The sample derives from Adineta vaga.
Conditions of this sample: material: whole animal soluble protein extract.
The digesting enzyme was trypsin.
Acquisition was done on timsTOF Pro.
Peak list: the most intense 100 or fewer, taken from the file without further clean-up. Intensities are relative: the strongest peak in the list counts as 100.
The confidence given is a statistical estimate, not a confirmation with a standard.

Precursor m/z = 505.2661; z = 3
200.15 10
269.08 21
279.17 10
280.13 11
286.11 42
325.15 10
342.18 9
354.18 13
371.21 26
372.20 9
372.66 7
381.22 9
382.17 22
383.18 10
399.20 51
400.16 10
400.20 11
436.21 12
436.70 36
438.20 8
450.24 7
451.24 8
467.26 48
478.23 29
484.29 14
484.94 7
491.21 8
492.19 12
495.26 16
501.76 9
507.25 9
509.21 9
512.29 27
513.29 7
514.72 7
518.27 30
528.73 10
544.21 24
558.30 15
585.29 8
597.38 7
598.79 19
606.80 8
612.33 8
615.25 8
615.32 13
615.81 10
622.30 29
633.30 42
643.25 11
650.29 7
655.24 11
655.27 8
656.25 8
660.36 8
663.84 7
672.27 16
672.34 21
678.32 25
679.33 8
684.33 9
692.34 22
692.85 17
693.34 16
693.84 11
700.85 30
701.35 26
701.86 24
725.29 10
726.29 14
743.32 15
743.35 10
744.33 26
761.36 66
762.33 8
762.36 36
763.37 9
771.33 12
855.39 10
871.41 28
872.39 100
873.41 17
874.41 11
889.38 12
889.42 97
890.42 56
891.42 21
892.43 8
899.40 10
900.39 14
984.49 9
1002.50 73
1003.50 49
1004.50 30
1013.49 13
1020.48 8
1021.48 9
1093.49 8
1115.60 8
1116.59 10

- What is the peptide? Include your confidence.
  IGNNLIQQDHYAK [firm]

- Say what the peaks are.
  - 286.11: int GNN
- 342.18: int NNL
- 371.21: a4
- 381.22: y3
- 382.17: b4-NH3
- 399.20: b4
- 400.20: b4+i
- 436.21: y7-H2O^2
- 436.70: y7-NH3^2
- 484.29: a5
- 495.26: b5-NH3
- 501.76: y8^2
- 509.21: int QQDH
- 512.29: b5
- 513.29: b5+i
- 518.27: y4
- 558.30: y9^2
- 606.80: y10-NH3^2
- 615.32: y10^2
- 633.30: y5
- 663.84: y11-NH3^2
- 672.34: y11^2
- 684.33: b12^2
- 692.34: y12-NH3^2
- 700.85: y12^2
- 701.35: y12^2+i
- 743.35: y6-H2O
- 744.33: y6-NH3
- 761.36: y6
- 762.36: y6+i
- 763.37: y6+2i
- 871.41: y7-H2O
- 872.39: y7-NH3
- 889.42: y7
- 890.42: y7+i
- 891.42: y7+2i
- 892.43: y7+3i
- 984.49: y8-H2O
- 1002.50: y8
- 1003.50: y8+i
- 1004.50: y8+2i
- 1115.60: y9

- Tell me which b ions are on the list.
  b4, b5 and b12.

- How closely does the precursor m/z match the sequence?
  Calc. m/z 505.2634, error +5.3 ppm.

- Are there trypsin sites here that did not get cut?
  None were missed.